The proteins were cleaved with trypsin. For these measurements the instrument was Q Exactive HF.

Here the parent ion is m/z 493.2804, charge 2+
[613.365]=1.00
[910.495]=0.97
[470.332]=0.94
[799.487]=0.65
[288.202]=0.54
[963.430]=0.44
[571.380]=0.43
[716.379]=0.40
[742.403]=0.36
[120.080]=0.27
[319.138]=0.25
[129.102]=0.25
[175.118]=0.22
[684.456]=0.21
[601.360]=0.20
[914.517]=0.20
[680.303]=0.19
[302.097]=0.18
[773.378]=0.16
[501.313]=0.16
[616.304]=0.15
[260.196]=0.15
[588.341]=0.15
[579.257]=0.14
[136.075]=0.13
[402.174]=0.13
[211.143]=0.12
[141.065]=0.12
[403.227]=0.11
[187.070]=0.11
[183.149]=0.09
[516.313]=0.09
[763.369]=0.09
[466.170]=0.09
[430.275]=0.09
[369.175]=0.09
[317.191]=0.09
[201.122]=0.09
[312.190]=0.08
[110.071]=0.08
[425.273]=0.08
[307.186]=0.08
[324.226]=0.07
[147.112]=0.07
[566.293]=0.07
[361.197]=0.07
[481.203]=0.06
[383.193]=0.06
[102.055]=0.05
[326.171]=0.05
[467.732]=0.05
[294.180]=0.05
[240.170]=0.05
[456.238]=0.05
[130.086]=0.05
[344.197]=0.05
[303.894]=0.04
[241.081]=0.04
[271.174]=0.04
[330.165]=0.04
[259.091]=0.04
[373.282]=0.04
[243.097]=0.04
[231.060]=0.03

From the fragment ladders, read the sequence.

Charge 2+ and m/z 493.2804 put the neutral mass of the precursor at 984.546 Da.

y series read C-terminus first; origin at water plus a proton (19.018):
y1 147.112: +128.094 = K
y2 260.196: +113.084 = L/I
y3 373.282: +113.086 = L/I
y4 470.332: +97.050 = P
y5 571.380: +101.048 = T
y6 684.456: +113.076 = L/I
y7 799.487: +115.031 = D
y8 914.517: +115.030 = D
MH+ exceeds the last y ion by 71.04, corresponding to A

Series: b; read from: N-terminus; start: a proton (1.007):
b(n) 187.070: +186.063 = maybe W, or A + D, or E + G; order not shown
b(n) 302.097: +115.027 = D

The peptide ADDLTPLLK is the match, with a theoretical mass of 984.549 Da. These steps cannot tell L from I.

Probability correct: 99%
Labelled peaks: 147.11 y1, 260.20 y2, 373.28 y3, 470.33 y4, 571.38 y5, 684.46 y6, 799.49 y7, 914.52 y8, 187.07 b2, 302.10 b3, 129.10 y1-H2O, 130.09 y1-NH3, 294.18 internal LTP-H2O, 312.19 internal LTP, 324.23 internal PLL, 330.17 internal DLT, 425.27 internal LTPL